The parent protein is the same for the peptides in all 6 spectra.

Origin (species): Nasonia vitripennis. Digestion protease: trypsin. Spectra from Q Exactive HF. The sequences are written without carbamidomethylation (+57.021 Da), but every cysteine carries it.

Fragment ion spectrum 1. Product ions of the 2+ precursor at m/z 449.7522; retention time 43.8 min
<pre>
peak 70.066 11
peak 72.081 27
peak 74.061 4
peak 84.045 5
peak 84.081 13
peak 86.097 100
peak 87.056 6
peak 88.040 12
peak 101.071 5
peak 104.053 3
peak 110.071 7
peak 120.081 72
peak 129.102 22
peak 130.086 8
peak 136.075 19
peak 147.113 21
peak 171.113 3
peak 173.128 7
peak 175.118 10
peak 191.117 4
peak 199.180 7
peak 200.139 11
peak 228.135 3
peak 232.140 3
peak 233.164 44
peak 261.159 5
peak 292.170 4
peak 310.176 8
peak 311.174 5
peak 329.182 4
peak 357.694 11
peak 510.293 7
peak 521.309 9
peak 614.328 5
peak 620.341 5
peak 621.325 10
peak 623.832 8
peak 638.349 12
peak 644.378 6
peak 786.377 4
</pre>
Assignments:
| m/z | ion |
|---|---|
| 147.11 | y1 +K |
| 310.18 | y2 +Y |
| 510.29 | y4 +SL |
| 638.35 | y5 +Q |
| 261.16 | b2 +FI |
| 129.10 | y1-18 |
| 130.09 | y1-17 |
| 620.34 | y5-18 |
| 621.33 | y5-17 |
| 233.16 | a2 |
| 329.18 | IQS internal |
| 84.05 | immonium Q-17 |
| 84.08 | immonium K-17 |
| 86.10 | immonium L/I |
| 101.07 | immonium Q |
| 120.08 | immonium F |
| 136.08 | immonium Y |
Putative peptide: FIQSLYK, good, 90%

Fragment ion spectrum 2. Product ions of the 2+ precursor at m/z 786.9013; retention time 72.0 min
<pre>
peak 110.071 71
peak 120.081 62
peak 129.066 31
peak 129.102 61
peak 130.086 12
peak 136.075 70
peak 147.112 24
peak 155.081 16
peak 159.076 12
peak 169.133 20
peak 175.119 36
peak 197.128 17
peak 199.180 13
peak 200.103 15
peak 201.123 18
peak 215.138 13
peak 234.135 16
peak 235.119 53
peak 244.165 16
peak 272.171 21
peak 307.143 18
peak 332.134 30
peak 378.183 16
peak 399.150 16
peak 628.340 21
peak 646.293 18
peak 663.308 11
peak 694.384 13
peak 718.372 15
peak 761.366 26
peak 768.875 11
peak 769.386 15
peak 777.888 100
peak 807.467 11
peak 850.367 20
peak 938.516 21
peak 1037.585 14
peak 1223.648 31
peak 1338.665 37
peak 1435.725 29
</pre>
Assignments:
| m/z | ion |
|---|---|
| 175.12 | y1 +R |
| 694.38 | y6 |
| 807.47 | y7 +I |
| 938.52 | y8 +M |
| 1037.59 | y9 +V |
| 1223.65 | y11 +AD |
| 1338.67 | y12 +D |
| 1435.73 | y13 +P |
| 718.37 | y13^2 |
| 235.12 | b2 +HP |
| 332.13 | b3-18 |
| 777.89 | precursor-18^2 |
| 159.08 | AS internal |
| 197.13 | IT-18 internal |
| 201.12 | SL internal |
| 215.14 | IT internal |
| 399.15 | PDAD internal |
| 110.07 | immonium H |
| 120.08 | immonium F |
Putative peptide: HPDADVMITFASLR, good, 90%

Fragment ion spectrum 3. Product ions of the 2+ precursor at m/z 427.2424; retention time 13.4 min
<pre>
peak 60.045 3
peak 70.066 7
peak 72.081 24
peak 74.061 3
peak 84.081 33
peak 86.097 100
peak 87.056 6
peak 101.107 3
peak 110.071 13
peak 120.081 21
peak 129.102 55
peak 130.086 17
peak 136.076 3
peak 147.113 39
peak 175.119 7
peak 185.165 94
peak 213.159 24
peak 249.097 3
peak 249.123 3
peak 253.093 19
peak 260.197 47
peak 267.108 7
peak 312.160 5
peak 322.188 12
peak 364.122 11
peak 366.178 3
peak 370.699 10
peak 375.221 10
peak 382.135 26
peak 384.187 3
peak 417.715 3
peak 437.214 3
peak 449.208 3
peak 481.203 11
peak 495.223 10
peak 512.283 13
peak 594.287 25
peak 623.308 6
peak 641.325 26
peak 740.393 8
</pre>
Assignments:
| m/z | ion |
|---|---|
| 147.11 | y1 +K |
| 260.20 | y2 +I |
| 375.22 | y3 +D |
| 512.28 | y4 +H |
| 641.33 | y5 +E |
| 740.39 | y6 +V |
| 370.70 | y6^2 |
| 213.16 | b2 +LV |
| 594.29 | b5 +EHD |
| 129.10 | y1-18 |
| 130.09 | y1-17 |
| 623.31 | y5-18 |
| 312.16 | y5-18^2 |
| 185.17 | a2 |
| 249.10 | EH-18 internal |
| 253.09 | HD internal |
| 267.11 | EH internal |
| 364.12 | EHD-18 internal |
| 366.18 | VEH internal |
| 382.14 | EHD internal |
| 481.20 | VEHD internal |
| 495.22 | EHDI internal |
| 72.08 | immonium V |
| 84.08 | immonium K-17 |
| 86.10 | immonium L/I |
| 101.11 | immonium K |
| 110.07 | immonium H |
Putative peptide: LVEHDIK, firm, 99%

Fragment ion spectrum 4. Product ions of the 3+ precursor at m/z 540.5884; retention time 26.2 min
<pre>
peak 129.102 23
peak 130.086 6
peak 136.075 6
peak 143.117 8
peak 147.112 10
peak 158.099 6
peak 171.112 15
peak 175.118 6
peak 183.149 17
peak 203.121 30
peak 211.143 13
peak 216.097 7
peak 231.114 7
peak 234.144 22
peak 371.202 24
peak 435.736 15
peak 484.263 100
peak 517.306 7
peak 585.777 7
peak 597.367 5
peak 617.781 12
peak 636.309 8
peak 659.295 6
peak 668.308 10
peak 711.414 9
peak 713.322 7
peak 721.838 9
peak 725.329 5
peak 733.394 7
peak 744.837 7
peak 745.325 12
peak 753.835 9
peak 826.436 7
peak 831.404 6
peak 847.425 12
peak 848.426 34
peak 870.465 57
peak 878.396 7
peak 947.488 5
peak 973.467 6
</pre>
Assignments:
| m/z | ion |
|---|---|
| 147.11 | y1 +K |
| 234.14 | y2 +S |
| 371.20 | y3 +H |
| 597.37 | y5 +IL |
| 711.41 | y6 +N |
| 826.44 | y7 +D |
| 973.47 | y8 +M[+15.9949] |
| 617.78 | y11^2 +GGM[+15.9949] |
| 668.31 | y12^2 +T |
| 725.33 | y13^2 +N |
| 753.84 | y14^2 +G |
| 171.11 | b2 +IG |
| 129.10 | y1-18 |
| 130.09 | y1-17 |
| 585.78 | y11-64^2 |
| 636.31 | y12-64^2 |
| 659.30 | y12-18^2 |
| 721.84 | y14-64^2 |
| 744.84 | y14-18^2 |
| 745.33 | y14-17^2 |
| 143.12 | a2 |
| 216.10 | TGG internal |
Putative peptide: IGNTGGM[+15.9949]M[+15.9949]DNILHSK, firm, 99%

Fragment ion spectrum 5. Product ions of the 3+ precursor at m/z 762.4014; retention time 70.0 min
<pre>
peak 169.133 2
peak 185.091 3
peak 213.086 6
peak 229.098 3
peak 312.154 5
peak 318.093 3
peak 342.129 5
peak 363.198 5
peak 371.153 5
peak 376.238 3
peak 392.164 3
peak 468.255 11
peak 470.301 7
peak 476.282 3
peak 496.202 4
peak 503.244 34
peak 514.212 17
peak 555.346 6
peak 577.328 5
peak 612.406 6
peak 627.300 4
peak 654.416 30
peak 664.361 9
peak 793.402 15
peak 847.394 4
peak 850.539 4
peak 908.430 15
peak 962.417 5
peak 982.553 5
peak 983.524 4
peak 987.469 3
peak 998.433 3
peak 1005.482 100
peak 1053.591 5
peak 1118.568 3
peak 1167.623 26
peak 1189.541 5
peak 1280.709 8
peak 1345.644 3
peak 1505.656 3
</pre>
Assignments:
| m/z | ion |
|---|---|
| 363.20 | y3 +TSR |
| 476.28 | y4 +I |
| 577.33 | y5 +T |
| 664.36 | y6 +S |
| 793.40 | y7 +E |
| 908.43 | y8 +D |
| 1005.48 | y9 +P |
| 503.24 | y9^2 |
| 1118.57 | y10 +I |
| 555.35 | b5 |
| 654.42 | b6 +V |
| 376.24 | b7^2 +P |
| 850.54 | b8 +V |
| 1167.62 | b11 +DSD |
| 1280.71 | b12 +I |
| 987.47 | y9-18 |
| 185.09 | PD-28 internal |
| 213.09 | PD internal |
| 312.15 | PVD internal |
| 318.09 | DSD internal |
| 342.13 | PDE internal |
| 514.21 | PVDSD internal |
| 627.30 | PVDSDI internal |
Putative peptide: ALKLEVPVDSDIPDESTITSR, firm, 99%

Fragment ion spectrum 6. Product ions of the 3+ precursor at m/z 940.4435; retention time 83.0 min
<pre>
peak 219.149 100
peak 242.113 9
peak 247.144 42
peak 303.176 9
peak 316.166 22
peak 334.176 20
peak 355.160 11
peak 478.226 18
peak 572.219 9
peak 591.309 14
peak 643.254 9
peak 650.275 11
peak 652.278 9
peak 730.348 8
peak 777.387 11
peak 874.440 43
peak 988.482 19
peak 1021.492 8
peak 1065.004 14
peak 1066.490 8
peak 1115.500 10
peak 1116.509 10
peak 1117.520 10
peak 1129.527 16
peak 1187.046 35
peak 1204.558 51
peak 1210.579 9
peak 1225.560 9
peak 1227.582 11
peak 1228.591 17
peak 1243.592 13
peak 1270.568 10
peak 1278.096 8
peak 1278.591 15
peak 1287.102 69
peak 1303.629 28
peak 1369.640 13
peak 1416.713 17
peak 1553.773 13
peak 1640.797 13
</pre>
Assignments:
| m/z | ion |
|---|---|
| 478.23 | y4 |
| 591.31 | y5 +L |
| 777.39 | y6 +W |
| 874.44 | y7 +P |
| 988.48 | y8 +N |
| 1117.52 | y9 +E |
| 1204.56 | y10 +S |
| 1303.63 | y11 +V |
| 1416.71 | y12 +L |
| 1553.77 | y13 +H |
| 1640.80 | y14 +S |
| 1021.49 | y17^2 +TNW |
| 1065.00 | y18^2 +S |
| 1129.53 | y19^2 +E |
| 1187.05 | y20^2 +D |
| 1243.59 | y21^2 +I |
| 1287.10 | y22^2 +S |
| 247.14 | b2 +FV |
| 334.18 | b3 +S |
| 1278.10 | y22-18^2 |
| 1278.59 | y22-17^2 |
| 316.17 | b3-18 |
| 219.15 | a2 |
Putative peptide: FVSIDESTNWSHLVSENPWLSSER, firm, 99%

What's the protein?
ATP-citrate synthase (100119651, A0A7M7H182).

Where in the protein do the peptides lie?
FVSIDESTNWSHLVSENPWLSSER (30-53), ALKLEVPVDSDIPDESTITSR (148-168), FIQSLYK (184-190), LVEHDIK (368-374), HPDADVMITFASLR (550-563), IGNTGGMMDNILHSK (623-637).

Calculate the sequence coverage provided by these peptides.
88 of 1087 residues (8%).